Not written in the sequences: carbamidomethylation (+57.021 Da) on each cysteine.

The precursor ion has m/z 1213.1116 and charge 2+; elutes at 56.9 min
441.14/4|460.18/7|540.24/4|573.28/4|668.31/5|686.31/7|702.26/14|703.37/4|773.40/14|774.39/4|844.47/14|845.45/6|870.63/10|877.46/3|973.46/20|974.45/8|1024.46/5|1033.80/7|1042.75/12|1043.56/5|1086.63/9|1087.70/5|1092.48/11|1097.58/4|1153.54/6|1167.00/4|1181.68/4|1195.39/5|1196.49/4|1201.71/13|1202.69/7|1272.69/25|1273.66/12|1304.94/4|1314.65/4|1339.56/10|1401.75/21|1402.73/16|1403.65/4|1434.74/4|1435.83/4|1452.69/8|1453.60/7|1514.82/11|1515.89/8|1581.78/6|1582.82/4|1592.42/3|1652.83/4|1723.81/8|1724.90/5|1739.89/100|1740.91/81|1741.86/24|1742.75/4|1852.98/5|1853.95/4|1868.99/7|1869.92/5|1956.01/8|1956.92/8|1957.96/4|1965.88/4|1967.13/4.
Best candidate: ELVQSEPQLEADIEAAEIDVAR 99%
Elemental formula: C103H169N27O40 | Monoisotopic mass: 2424.2020 Da | Bond coverage: 16 of 21 | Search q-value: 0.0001 | Source protein: Uncharacterized protein (CHLRE_12g522000v5, A0A2K3D457) | Location: 1106-1127 | Protein's organism: Chlamydomonas reinhardtii | Observed mass: 2424.209 Da
Peak annotations:
ion	m/z
y4	460.18
b5-NH3	540.24
y5	573.28
b6-H2O	668.31
b6	686.31
y6	702.26
y6+i	703.37
y7	773.40
y7+i	774.39
y8	844.47
y8+i	845.45
y16^2	870.63
y9	973.46
y9+i	974.45
b9	1024.46
y19^2	1042.75
y10	1086.63
y10+i	1087.70
y20^2	1092.48
b10	1153.54
y11	1201.71
y11+i	1202.69
y12	1272.69
y12+i	1273.66
b12	1339.56
y13	1401.75
y13+i	1402.73
b13-H2O	1434.74
b13-NH3	1435.83
b13	1452.69
b13+i	1453.60
y14	1514.82
y14+i	1515.89
b14	1581.78
b14+i	1582.82
b15	1652.83
b16	1723.81
b16+i	1724.90
y16	1739.89
y16+i	1740.91
b17	1852.98
b17+i	1853.95
y17	1868.99
y17+i	1869.92
y18	1956.01
y18+i	1956.92
b18	1965.88

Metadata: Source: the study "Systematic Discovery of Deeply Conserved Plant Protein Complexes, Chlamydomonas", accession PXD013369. The sample was obtained from Chlamydomonas reinhardtii. The sample: run type: fraction series; material: whole cells; fraction: 50. Digest: trypsin. The spectra were recorded with CID fragmentation. Fragment tolerance: 0.5 m/z.